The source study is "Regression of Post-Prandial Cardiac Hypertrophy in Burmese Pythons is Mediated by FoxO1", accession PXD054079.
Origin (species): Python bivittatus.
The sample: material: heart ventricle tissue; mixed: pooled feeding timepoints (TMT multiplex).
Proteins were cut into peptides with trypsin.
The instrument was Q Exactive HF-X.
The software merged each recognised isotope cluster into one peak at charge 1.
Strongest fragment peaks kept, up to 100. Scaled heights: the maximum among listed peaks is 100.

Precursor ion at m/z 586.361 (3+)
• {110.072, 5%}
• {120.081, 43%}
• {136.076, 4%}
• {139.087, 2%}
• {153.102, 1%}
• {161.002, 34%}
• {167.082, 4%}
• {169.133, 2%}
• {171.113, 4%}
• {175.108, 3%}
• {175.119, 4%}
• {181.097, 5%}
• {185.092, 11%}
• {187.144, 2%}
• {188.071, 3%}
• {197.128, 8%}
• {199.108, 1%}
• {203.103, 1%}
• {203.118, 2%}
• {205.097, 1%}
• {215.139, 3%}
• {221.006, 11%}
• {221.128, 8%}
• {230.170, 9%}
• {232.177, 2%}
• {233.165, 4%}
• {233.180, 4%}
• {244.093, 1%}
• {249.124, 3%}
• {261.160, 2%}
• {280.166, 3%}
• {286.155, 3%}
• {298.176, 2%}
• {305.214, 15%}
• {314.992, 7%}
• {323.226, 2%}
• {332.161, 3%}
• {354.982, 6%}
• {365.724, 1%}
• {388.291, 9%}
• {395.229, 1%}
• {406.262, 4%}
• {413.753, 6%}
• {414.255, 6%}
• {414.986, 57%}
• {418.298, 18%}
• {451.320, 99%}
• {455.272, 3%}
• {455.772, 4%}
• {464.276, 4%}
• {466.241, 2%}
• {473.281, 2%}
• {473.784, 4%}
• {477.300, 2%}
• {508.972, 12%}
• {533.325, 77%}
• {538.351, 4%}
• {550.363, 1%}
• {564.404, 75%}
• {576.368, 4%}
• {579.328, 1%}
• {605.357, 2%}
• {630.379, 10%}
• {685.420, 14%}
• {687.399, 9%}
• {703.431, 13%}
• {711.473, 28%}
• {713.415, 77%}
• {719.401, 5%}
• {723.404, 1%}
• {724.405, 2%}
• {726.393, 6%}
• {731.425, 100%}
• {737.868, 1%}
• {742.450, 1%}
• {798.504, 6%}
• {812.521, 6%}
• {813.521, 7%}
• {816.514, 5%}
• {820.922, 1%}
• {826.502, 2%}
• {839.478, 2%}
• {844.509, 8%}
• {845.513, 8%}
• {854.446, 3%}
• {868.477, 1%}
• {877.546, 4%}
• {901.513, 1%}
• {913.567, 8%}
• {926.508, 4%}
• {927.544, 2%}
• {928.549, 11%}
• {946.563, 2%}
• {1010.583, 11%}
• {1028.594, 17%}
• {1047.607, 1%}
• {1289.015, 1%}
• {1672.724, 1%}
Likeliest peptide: [+304.2071]-LDPTITTFLK[+304.2071]
Confidence: firm
Modifications: a TMTpro tag on the N-terminus and a TMTpro tag on K10
Elemental formula: C70[13C]14H139N13[15N]4O22
Calculated mass: 1756.0632 Da
Share of listed intensity explained: 66%
Bond coverage: 9 of 9
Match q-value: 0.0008
Precursor neutral mass: 1756.061 Da
Residues the ladder does not order: none
Fragment matches: 451.320 y1, 564.404 y2, 711.473 y3, 812.521 y4, 913.567 y5, 418.298 b1, 533.325 b2, 630.379 b3, 731.425 b4, 844.509 b5, 713.415 b4-H2O, 826.502 b5-H2O, 927.544 b6-H2O, 1028.594 b7-H2O, 703.431 a4, 816.514 a5, 171.113 internal PT-CO, 175.108 internal TT-CO, 181.097 internal PT-H2O, 185.092 internal TT-H2O, 187.144 internal TI-CO, 197.128 internal TI-H2O, 199.108 internal PT, 203.103 internal TT, 215.139 internal TI, 221.128 internal TF-CO, 233.165 internal FL-CO, 249.124 internal TF, 261.160 internal FL, 120.081 Imm-F, 305.214 intact tag, 845.513 b5+i